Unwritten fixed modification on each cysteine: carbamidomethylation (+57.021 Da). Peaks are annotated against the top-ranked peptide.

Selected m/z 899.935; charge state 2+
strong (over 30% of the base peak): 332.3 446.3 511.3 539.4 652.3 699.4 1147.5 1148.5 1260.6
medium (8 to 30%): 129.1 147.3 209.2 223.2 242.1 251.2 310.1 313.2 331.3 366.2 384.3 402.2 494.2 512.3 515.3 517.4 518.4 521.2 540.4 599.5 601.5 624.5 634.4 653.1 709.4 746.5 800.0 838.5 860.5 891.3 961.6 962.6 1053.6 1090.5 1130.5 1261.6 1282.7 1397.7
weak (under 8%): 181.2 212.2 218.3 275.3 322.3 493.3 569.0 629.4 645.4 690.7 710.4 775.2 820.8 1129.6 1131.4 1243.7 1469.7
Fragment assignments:
129.1  y1-H2O
147.3  y1
212.2  b3-H2O
218.3  y2
275.3  y3
313.2  b4-H2O
331.3  b4
332.3  y4
384.3  b5-H2O
402.2  b5
446.3  y5
511.3  a6
517.4  y6
518.4  y6 isotope
521.2  b6-H2O
539.4  b6
540.4  b6 isotope
569.0  b12-H2O^2
624.5  a7
634.4  b7-H2O
645.4  y7
652.3  b7
653.1  b7 isotope
699.4  y14^2
709.4  b8
710.4  b8 isotope
746.5  y8
838.5  b9
860.5  y9
961.6  y10
962.6  y10 isotope
1053.6  b11
1090.5  y11
1129.6  y12-H2O
1130.5  y12-NH3
1131.4  y12-NH3 isotope
1147.5  y12
1148.5  y12 isotope
1243.7  y13-NH3
1260.6  y13
1261.6  y13 isotope
1282.7  b13
1397.7  y14
Leading candidate: ASATAHIGETNTQANGGAK
Match probability: 99%
Calculated monoisotopic mass: 1797.8606 Da
Matched intensity: 79%
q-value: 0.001
Measured neutral mass: 1797.855 Da

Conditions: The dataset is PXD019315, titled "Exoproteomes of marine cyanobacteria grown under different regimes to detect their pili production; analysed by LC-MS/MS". This sample is of Synechococcus sp. origin. Sample details: strain: WH7803; genotype: wild type; medium: ASW medium. Digested with trypsin. The measurements used Orbitrap Fusion as the mass spectrometer and HCD for fragmentation. Fragment masses are of low resolution, good to about 0.5 m/z.